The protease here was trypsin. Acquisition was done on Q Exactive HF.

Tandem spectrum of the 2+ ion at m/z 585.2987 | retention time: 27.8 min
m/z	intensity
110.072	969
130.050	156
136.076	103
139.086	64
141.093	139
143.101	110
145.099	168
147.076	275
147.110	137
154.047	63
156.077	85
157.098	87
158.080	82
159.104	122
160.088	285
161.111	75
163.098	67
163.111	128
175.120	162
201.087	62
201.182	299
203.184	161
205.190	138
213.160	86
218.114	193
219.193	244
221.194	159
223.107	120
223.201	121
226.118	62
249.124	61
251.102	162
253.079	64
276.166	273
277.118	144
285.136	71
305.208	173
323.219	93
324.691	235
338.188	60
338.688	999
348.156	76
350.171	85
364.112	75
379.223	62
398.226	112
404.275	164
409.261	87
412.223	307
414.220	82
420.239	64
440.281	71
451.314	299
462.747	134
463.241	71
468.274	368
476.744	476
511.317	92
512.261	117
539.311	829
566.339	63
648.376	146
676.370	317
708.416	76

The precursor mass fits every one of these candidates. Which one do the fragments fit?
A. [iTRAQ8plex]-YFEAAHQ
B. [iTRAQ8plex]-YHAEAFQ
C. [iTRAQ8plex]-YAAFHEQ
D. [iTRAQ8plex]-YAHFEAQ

Answer D: [iTRAQ8plex]-YAHFEAQ.

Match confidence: 98%
Peak annotations:
H immonium	110.07
y1-17	130.05
Y immonium	136.08
y1	147.08
y2-17	201.09
y2	218.11
internal-FEA	348.16
b4^2	412.22
a1	440.28
b1	468.27
b5^2	476.74
a2	511.32
b6^2	512.26
b2	539.31
a3	648.38
b3	676.37